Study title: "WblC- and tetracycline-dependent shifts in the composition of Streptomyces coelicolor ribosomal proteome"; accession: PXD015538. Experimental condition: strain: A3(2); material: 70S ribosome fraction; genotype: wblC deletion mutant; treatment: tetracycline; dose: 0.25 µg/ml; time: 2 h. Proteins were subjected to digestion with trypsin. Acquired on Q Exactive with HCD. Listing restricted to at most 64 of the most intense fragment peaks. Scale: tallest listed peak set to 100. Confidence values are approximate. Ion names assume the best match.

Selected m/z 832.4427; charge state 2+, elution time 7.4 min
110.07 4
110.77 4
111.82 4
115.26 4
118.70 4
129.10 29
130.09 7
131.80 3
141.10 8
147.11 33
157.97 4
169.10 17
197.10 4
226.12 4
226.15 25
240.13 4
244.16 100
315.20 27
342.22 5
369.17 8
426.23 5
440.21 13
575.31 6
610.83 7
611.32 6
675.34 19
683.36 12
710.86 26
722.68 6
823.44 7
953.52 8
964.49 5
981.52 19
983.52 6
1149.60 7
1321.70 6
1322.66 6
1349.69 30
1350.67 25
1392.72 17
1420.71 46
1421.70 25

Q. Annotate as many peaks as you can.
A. 129.10 [y1-H2O+] | 130.09 [y1-NH3+] | 141.10 [AP-CO internal] | 147.11 [y1+] | 169.10 [AP internal] | 197.10 [b2-NH3+] | 226.12 [PQ internal] | 226.15 [y2-H2O+] | 240.13 [APA internal] | 244.16 [y2+] | 315.20 [y3+] | 342.22 [b3+] | 369.17 [PAAE internal] | 426.23 [y4-H2O+] | 440.21 [PAAEA internal] | 575.31 [b11++] | 610.83 [b12++] | 675.34 [b13++] | 683.36 [y7+] | 710.86 [b14++] | 823.44 [b7+] | 953.52 [a9+] | 964.49 [b9-NH3+] | 981.52 [b9+] | 1149.60 [b11+] | 1322.66 [y13+] | 1349.69 [b13+] | 1392.72 [a14+] | 1420.71 [b14+]

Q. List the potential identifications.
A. {"GRKPQQQSAPAAEAPK": "99%"}

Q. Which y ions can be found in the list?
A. y1, y2, y3, y7 and y13.